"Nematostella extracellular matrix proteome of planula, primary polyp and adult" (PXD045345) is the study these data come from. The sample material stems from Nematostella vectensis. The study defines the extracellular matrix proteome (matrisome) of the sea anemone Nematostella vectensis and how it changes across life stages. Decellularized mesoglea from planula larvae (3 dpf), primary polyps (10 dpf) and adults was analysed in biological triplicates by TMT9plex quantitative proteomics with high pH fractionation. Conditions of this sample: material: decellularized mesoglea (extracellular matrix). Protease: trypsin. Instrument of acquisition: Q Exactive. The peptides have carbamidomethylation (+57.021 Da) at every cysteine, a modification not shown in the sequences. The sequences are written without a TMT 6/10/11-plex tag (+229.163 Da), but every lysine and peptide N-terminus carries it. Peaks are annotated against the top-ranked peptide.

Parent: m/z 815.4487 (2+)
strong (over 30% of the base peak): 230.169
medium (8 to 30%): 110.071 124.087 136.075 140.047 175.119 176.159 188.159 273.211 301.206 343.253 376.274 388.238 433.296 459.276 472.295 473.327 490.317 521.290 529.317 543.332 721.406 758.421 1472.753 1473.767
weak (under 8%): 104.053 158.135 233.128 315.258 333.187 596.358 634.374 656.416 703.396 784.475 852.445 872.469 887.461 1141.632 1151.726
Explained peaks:
* 376.274 = y1
* 433.296 = y2
* 596.358 = y3
* 872.469 = y5
* 301.206 = b1
* 388.238 = b2
* 459.276 = b3
* 758.421 = b6
* 887.461 = b7
* 273.211 = a1
* 136.075 = imm(Y)
* 230.169 = cleaved tag
Rank 1: ASAALDEFYGK
Est. probability: 0.99
PTMs: only the fixed ones | Theoretical neutral mass: 1628.8816 Da | Mass error: +0.8 ppm | Cleavages seen: 8 of 10 | Order not shown by the fragments: A4-D6